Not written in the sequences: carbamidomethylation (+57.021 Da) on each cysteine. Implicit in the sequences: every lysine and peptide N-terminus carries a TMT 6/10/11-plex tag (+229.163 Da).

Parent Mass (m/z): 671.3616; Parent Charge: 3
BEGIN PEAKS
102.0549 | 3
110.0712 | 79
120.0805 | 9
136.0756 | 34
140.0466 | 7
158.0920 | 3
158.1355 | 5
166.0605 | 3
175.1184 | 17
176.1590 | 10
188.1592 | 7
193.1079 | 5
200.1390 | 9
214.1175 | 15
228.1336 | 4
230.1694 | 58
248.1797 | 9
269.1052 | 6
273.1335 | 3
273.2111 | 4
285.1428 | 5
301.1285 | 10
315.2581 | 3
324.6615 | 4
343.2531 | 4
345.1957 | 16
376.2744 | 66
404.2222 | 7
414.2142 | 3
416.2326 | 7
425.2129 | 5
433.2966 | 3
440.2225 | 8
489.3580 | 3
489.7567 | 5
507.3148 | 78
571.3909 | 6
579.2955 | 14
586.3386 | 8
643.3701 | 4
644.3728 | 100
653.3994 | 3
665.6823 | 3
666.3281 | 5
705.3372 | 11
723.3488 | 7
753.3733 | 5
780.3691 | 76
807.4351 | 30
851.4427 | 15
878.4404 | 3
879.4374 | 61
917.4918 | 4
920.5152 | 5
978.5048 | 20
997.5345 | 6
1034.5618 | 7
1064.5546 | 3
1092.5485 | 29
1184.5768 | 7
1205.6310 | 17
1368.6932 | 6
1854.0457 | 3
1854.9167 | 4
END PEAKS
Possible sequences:
#1 DAYSGGVVNLYHMK (confidence 0.99)
Mods: only the fixed ones
Chemical formula: C85[13C]8H144N20[15N]2O25S
Calculated mass: 2011.0603 Da
Error: +1.3 ppm
Bond coverage: 13 of 13
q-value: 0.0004
Protein: Proteasome subunit beta (NEMVEDRAFT_v1g173323, A7SQV3)
Protein positions: 241-254
Species: Nematostella vectensis
Precursor neutral mass: 2011.063 Da
What each peak is:
110.0712 → H immonium
136.0756 → Y immonium
200.1390 → NL-28 internal
214.1175 → VN internal
228.1336 → NL internal
230.1694 → tag ion
269.1052 → HM internal
273.1335 → YH-28 internal
301.1285 → YH internal
345.1957 → b1
376.2744 → y1
404.2222 → y4^2
414.2142 → LYH internal
416.2326 → b2
507.3148 → y2
579.2955 → b3
644.3728 → y3
665.6823 → p-17^3
666.3281 → b4
705.3372 → b5-18
723.3488 → b5
753.3733 → b12^2
780.3691 → b6
807.4351 → y4
851.4427 → a7
879.4374 → b7
920.5152 → y5
978.5048 → b8
1034.5618 → y6
1064.5546 → a9
1092.5485 → b9
1205.6310 → b10
1368.6932 → b11

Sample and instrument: The sample is from Nematostella vectensis. Sample details: material: decellularized mesoglea (extracellular matrix). The sample was digested using trypsin. Measured on Q Exactive.